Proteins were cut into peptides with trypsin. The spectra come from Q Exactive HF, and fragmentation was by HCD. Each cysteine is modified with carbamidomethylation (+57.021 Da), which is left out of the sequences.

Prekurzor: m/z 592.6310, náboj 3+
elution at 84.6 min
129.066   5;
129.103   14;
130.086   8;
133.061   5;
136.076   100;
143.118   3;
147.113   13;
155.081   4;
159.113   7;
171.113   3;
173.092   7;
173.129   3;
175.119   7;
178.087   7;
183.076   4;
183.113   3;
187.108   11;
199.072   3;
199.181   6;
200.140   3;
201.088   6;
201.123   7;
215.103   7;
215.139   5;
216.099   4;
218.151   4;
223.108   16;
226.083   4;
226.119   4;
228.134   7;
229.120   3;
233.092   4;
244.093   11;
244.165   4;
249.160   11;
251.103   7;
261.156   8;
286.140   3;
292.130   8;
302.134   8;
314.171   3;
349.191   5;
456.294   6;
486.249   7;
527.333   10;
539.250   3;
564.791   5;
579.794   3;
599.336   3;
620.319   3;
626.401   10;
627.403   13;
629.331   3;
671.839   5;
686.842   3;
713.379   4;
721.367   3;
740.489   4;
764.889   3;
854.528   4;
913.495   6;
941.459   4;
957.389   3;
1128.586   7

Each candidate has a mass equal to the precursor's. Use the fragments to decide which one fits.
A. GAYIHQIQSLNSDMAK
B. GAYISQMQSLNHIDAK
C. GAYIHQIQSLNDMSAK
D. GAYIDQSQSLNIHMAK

GAYIDQSQSLNIHMAK, option D.

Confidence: 0.99
Fragment annotation: {"147.11": "y1", "218.15": "y2", "349.19": "y3", "486.25": "y4", "599.34": "y5", "713.38": "y6", "913.50": "y8", "1128.59": "y10", "564.79": "y10^2", "129.07": "b2", "292.13": "b3", "129.10": "y1-H2O", "130.09": "y1-NH3", "200.14": "y2-H2O", "201.12": "y2-NH3", "620.32": "y11-NH3^2", "136.08": "imm. Y"}